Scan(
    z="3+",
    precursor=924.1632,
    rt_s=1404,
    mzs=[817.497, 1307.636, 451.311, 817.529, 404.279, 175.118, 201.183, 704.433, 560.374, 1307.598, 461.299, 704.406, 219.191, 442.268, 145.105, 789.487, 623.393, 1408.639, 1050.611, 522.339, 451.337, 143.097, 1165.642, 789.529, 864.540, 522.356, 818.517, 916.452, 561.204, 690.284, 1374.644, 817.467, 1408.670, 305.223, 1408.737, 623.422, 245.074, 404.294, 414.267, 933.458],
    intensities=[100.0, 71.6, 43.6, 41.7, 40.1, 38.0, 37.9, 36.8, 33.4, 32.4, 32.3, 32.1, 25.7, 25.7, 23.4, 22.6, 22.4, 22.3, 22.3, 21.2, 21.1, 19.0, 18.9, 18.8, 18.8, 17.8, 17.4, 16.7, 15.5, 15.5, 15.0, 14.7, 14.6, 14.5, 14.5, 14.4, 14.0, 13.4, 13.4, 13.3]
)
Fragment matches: 451.31 y1 +K(+304.21); 522.36 y2 +A; 623.39 y3 +T; 864.54 y5 +LQ; 1050.61 y7 +GE; 1165.64 y8 +D; 404.28 b1 +(+304.21)-V; 461.30 b2 +G; 560.37 b3 +V; 704.43 b5 +SG; 817.50 b6 +L
Candidates:
1. (+304.21)-VGVSGLPSSSSDEVDGELQTAK(+304.21), 99%
Modified residues: an iTRAQ 8-plex tag on the N-terminus and an iTRAQ 8-plex tag on K22
Elemental formula: C103[13C]14H196N30[15N]2O44
Intensity explained: 37%
Backbone bonds with an ion: 11 of 21
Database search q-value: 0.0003
Neutral mass: 2769.468 Da

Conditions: Taxonomy: Arachis hypogaea. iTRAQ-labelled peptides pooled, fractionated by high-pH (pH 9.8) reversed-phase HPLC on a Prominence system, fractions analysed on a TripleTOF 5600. Sample conditions: run type: fraction series; material: shell; extract: high-pH reversed-phase peptide fraction; itraq channels: mixed treatment conditions. Proteins were digested with trypsin. Run on TripleTOF 5600.